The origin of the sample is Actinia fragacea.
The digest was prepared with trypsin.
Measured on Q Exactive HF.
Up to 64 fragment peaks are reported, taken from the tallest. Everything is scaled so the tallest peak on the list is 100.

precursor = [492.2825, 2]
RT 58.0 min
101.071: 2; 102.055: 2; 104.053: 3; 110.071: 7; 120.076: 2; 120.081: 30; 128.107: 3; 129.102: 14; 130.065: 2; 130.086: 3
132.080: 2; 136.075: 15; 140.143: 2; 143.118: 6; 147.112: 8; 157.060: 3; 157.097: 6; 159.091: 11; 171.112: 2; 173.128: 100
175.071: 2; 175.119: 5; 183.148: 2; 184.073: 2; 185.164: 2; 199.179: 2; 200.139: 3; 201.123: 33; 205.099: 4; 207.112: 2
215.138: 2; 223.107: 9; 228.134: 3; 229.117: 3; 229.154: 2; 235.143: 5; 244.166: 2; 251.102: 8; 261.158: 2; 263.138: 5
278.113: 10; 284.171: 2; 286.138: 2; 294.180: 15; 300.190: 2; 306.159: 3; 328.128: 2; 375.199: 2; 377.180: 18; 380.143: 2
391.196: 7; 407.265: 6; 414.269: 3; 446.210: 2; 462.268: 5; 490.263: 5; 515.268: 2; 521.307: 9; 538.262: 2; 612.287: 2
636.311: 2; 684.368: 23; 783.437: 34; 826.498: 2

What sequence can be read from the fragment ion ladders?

Taking the precursor at m/z 492.2825 with its charge of 2+, we get a neutral mass of 982.550 Da.

y series read C-terminus first; origin at water plus a proton (19.018):
y1 147.112: +128.094 = K
y2 294.180: +147.068 = F
y3 407.265: +113.085 = L/I
y4 521.307: +114.042 = N
y5 684.368: +163.061 = Y
y6 783.437: +99.069 = V
Step from the last y ion to MH+: 200.12 = possibly L/I + S, or T + V (order not shown)

We read the b series from the N-terminus, starting from a proton (1.007):
b2 201.123: +200.116 = possibly L/I + S, or T + V (order not shown)
b3 300.190: +99.067 = V

Result: <gap 200.116>VYNLFK, incomplete where a mass is shown. Leu and Ile weigh the same, so both are written L.

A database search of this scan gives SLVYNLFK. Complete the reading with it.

200.116 = SL (calculated 200.116)
Whole peptide: calculated 982.549 Da, measured 982.550.

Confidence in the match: 99%
Assignments:
| m/z | ion |
|---|---|
| 147.112 | y1 |
| 294.180 | y2 |
| 407.265 | y3 |
| 521.307 | y4 |
| 261.158 | y4(2+) |
| 684.368 | y5 |
| 783.437 | y6 |
| 201.123 | b2 |
| 300.190 | b3 |
| 129.102 | y1-H2O |
| 130.086 | y1-NH3 |
| 173.128 | a2 |
| 200.139 | int(NL-CO) |
| 228.134 | int(NL) |
| 235.143 | int(VY-CO) |
| 263.138 | int(VY) |
| 278.113 | int(YN) |
| 375.199 | int(NLF) |
| 377.180 | int(VYN) |
| 391.196 | int(YNL) |
| 490.263 | int(LVYN) |
| 538.262 | int(YNLF) |
| 120.081 | imm F |
| 136.075 | imm Y |